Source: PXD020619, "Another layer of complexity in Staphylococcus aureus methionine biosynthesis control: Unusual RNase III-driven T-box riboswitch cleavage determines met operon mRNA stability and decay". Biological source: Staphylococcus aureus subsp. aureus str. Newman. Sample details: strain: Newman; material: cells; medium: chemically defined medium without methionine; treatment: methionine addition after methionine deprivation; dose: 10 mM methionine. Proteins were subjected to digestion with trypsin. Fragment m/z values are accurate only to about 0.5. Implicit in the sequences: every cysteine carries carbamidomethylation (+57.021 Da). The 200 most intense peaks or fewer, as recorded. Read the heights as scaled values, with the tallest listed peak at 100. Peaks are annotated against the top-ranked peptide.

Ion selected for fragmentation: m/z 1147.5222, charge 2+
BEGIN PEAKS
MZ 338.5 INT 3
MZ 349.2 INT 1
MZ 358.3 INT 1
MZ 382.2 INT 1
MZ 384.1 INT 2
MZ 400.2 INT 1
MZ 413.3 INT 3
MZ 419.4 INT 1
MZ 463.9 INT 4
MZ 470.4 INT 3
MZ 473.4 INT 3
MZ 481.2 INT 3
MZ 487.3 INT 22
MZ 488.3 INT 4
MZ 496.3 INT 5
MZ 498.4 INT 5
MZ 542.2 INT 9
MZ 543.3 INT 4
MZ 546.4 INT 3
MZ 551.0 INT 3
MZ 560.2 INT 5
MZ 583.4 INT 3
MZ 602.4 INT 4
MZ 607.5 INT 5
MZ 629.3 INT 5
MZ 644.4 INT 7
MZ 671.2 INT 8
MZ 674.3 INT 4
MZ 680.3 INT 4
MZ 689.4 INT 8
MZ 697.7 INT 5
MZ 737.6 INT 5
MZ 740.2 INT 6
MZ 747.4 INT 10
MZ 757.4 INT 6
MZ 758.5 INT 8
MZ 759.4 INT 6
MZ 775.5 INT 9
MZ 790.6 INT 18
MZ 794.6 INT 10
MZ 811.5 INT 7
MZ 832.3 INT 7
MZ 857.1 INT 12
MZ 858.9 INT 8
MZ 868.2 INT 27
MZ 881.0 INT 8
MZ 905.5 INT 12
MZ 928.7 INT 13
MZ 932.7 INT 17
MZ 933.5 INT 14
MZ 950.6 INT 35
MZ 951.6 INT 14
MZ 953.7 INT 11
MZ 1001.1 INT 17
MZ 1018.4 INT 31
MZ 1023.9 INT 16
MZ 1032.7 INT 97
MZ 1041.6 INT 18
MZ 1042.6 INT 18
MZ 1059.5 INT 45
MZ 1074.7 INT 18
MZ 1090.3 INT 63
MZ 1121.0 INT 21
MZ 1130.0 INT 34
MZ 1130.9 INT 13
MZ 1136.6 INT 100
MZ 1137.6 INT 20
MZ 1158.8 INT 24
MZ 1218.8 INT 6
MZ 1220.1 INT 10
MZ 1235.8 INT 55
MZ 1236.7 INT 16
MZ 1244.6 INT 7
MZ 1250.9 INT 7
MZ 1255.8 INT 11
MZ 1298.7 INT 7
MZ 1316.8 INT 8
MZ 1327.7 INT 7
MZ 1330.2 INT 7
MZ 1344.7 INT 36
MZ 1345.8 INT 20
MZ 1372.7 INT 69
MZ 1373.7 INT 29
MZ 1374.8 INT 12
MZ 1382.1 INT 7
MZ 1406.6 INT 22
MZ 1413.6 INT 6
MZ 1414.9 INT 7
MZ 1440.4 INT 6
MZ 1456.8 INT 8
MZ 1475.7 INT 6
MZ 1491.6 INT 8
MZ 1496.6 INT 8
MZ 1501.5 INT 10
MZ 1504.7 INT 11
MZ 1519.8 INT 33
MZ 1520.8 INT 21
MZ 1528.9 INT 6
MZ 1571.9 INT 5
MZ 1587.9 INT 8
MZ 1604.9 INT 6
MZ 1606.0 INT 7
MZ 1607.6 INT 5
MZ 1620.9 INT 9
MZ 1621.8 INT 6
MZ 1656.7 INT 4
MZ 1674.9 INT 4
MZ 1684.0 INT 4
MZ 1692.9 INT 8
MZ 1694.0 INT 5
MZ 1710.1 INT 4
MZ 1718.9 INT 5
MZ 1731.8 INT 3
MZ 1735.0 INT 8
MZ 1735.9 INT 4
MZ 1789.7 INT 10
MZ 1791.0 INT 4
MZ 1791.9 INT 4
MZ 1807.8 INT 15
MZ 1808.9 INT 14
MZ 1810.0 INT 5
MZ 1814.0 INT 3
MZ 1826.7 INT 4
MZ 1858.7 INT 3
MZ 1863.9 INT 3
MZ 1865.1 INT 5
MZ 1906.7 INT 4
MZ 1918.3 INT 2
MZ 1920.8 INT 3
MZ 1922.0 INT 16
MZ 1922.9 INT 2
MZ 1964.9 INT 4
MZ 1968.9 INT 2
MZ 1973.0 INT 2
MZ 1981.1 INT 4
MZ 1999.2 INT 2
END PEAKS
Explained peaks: y4 = 487.3, y5 +D = 602.4, y6 +S = 689.4, y7 +T = 790.6, y8 +C = 950.6, y9 +W = 1136.6, y10 +V = 1235.8, y11 +H = 1372.7, y12 +F = 1519.8, y13 +T = 1620.9, y14 +N = 1735.0, y14^2 = 868.2, y15 +E = 1863.9, y15^2 = 932.7, y17^2 +SL = 1032.7, y18^2 +D = 1090.3, b6 = 674.3, b7 +T = 775.5, b9 +FH = 1059.5, b10 +V = 1158.8, b11 +W = 1344.7, b12 +C = 1504.7, b14 +TS = 1692.9, b15 +D = 1807.8, b16 +N = 1922.0, b17^2 +L = 1018.4, b18^2 +L = 1074.7, y4-17 = 470.4, b4-18 = 413.3, b5-18 = 542.2, b7-18 = 757.4, b7-17 = 758.5, b8-17 = 905.5, b9-18 = 1041.6, b9-17 = 1042.6, b11-17 = 1327.7, b13-18 = 1587.9, b14-18 = 1674.9, b15-18 = 1789.7, a7 = 747.4, y4 13C = 488.3, b5-18 13C = 543.3, y8 13C = 951.6, y9 13C = 1137.6, y10 13C = 1236.7, b11 13C = 1345.8, y11 13C = 1373.7, y12 13C = 1520.8, y13 13C = 1621.8, b14 13C = 1694.0, y14 13C = 1735.9, b15 13C = 1808.9, b16 13C = 1922.9
Proposed sequence: DDSLENTFHVWCTSDNLLK
Posterior probability: 0.99
Formula: C99H148N26O35S | Mass error: -1.0 ppm | Share of listed intensity explained: 66% | Cleavages seen: 17 of 18 | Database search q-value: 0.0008 | Protein match: Aspartate-semialdehyde dehydrogenase (asd, A0A0H3KGC8) | Residues the ladder does not order: S3-L4